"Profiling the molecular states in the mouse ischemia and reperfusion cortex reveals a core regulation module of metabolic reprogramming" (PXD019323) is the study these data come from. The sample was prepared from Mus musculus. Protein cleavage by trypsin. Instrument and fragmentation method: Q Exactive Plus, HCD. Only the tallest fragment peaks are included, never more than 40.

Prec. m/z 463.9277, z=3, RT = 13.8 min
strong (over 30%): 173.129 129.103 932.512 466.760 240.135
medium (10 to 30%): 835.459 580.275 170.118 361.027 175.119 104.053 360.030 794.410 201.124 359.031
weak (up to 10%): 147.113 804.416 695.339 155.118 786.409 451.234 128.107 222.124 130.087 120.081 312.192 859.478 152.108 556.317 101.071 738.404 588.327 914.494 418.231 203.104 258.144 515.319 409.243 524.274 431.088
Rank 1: TVEKPPK[+86.0368]FTEK (prob. 0.90)
Mods: hydroxyisobutyrylation on K7
Calculated mass: 1388.7551 Da
Mass error: +4.4 ppm
Matched intensity: 60%
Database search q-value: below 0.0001
Measured neutral mass: 1388.761 Da
Order not fixed by the main ion series: T1-V2, E3-K4, F8-E10
Assignments:
173.129 a2
129.103 y1-H2O
932.512 y7
466.760 y7²⁺
835.459 y6
201.124 b2
147.113 y1
786.409 internal PPK[+86.0368]FTE
130.087 y1-NH3
120.081 Imm-F
312.192 internal PK[+86.0368]
556.317 internal PPK[+86.0368]F
738.404 y5
914.494 y7-H2O
418.231 y6²⁺
258.144 y2-H2O
409.243 internal PPK[+86.0368]
524.274 y4